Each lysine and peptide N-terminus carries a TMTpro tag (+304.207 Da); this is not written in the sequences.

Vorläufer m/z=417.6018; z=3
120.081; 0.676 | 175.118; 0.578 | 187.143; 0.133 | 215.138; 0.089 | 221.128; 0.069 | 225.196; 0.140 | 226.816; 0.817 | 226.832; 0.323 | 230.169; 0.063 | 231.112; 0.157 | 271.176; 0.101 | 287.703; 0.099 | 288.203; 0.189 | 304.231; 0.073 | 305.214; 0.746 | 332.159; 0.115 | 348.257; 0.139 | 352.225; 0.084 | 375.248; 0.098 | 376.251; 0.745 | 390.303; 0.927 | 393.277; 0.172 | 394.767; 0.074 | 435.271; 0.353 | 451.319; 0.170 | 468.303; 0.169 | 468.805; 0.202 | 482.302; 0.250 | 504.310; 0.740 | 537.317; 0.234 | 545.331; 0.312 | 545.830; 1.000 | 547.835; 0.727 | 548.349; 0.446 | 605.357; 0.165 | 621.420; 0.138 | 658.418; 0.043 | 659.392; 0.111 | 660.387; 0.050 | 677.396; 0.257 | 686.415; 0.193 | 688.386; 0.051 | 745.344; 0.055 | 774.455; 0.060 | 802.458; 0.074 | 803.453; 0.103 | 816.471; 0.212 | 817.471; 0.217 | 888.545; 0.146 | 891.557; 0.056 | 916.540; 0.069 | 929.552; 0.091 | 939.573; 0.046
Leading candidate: LRELFLR
Reliability: almost certain
Formula: C52[13C]7H100N14[15N]2O13
Calculated monoisotopic mass: 1249.7831 Da
Mass error: +0.4 ppm
Stretches of unproven order: L1-R2
Marked peaks: immonium F = 120.08, y1 = 175.12, y2-NH3 = 271.18, b2 2+ = 287.70, y2 = 288.20, tag ion = 305.21, b3 2+ = 352.23, a1 = 390.30, y3 = 435.27, b5 2+ = 482.30, y4 = 548.35, y5-H2O = 659.39, y5 = 677.40, b3-NH3 = 686.42, y6-NH3 = 816.47, y6-NH3 M+1 = 817.47

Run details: Proteins were digested with trypsin. The instrument in this experiment was Orbitrap Fusion Lumos.